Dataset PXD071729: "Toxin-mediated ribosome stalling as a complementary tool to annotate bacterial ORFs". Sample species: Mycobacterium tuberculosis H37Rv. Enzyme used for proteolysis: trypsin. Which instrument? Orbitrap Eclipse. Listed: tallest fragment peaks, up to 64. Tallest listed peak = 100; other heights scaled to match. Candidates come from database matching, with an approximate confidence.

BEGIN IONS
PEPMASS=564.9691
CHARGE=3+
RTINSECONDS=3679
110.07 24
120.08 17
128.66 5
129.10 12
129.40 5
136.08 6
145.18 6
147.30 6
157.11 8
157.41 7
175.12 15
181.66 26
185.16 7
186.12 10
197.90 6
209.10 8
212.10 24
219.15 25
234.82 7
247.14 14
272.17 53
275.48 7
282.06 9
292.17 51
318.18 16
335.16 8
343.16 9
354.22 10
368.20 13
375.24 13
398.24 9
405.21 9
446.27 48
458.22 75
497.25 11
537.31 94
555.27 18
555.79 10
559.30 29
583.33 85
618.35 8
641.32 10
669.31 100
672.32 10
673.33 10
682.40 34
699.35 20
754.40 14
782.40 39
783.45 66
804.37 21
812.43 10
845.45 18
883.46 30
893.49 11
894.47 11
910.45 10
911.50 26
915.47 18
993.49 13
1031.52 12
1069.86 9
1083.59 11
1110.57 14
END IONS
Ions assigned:
175.12,y1
375.24,y3
446.27,y4
583.33,y5
292.17,y5^2
682.40,y6
783.45,y7
911.50,y8
618.35,y11^2
458.22,b3
555.27,b4
669.31,b5
335.16,b5^2
782.40,b6
910.45,b7
1110.57,b9
555.79,b9^2
157.11,y1-H2O
893.49,y8-H2O
993.49,b8-H2O
497.25,b8-H2O^2
754.40,a6
559.30,p-NH3^3
209.10,internal-HA
212.10,internal-PN
110.07,imm. H
Proposed peptide: RWDPNIQTVHAVTR (99%)
Chemical formula: C74H117N25O21
Calculated monoisotopic mass: 1691.8856 Da
Error: -0.1 ppm
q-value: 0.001
Protein: Large ribosomal subunit protein bL28C (rpmB3, P0DV54)
Location: 28-41
Observed mass: 1691.885 Da
Stretches of unproven order: R1-D3, V12-T13